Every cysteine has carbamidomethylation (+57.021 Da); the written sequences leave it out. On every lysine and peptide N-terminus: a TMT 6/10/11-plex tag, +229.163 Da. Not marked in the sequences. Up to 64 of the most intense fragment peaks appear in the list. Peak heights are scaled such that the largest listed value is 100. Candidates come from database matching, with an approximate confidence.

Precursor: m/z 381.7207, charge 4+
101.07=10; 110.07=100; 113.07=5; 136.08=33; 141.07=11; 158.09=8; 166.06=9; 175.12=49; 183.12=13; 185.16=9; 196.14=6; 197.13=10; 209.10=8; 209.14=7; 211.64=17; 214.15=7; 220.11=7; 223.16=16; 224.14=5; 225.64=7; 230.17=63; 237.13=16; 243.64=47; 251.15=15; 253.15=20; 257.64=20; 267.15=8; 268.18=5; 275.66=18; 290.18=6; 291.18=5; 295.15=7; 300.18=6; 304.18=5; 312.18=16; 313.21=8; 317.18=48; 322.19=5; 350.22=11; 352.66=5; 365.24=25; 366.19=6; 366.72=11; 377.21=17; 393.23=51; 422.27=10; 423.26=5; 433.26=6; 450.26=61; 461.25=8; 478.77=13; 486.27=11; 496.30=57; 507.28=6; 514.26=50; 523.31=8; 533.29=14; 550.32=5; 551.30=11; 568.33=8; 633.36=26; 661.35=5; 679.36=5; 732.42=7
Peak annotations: 110.07 (immonium H), 230.17 (cleaved tag), 450.26 (b(2)), 496.30 (y(4)), 393.23 (b(1)), 175.12 (y(1)), 317.18 (y(5)²⁺), 136.08 (immonium Y), 633.36 (y(5)), 365.24 (a(1)), 237.13 (int VH), 223.16 (int HL-CO), 312.18 (y(2)), 251.15 (int HL), 533.29 (b(3)-H2O), 478.77 (y(8)-NH3²⁺), 551.30 (b(3)), 366.72 (y(6)²⁺), 350.22 (int LVH), 101.07 (immonium Q), 209.10 (int AH), 158.09 (y(1)-NH3), 523.31 (a(3)), 295.15 (y(2)-NH3), 732.42 (y(6)), 209.14 (int VH-CO), 366.19 (y(3)-NH3), 679.36 (b(4)), 661.35 (b(4)-H2O), 322.19 (int HLA), 423.26 (y(7)²⁺)
Top hit: YGTQLVHLAHR
Confidence: very strong
Close rivals: nothing close
Modified residues: only the fixed ones
Elemental formula: C66[13C]4H111N20[15N]O17
Matched intensity: 65%
Cleavages seen: 9 of 10
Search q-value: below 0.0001
Source protein: DNA replication licensing factor MCM7 (Mcm7, Q61881)
Species: Mus musculus
Residues whose order the peaks leave open: L8-A9

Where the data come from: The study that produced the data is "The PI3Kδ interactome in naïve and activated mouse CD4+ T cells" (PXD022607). Source organism: Mus musculus. Recorded for this sample: material: CD4+ T cell blasts; extract: streptavidin affinity purification; mixed: p110δ-AviTag vs control pull-down, unstimulated vs TCR-stimulated. For digestion, trypsin was used. Instrument: Q Exactive Plus; fragmentation: HCD.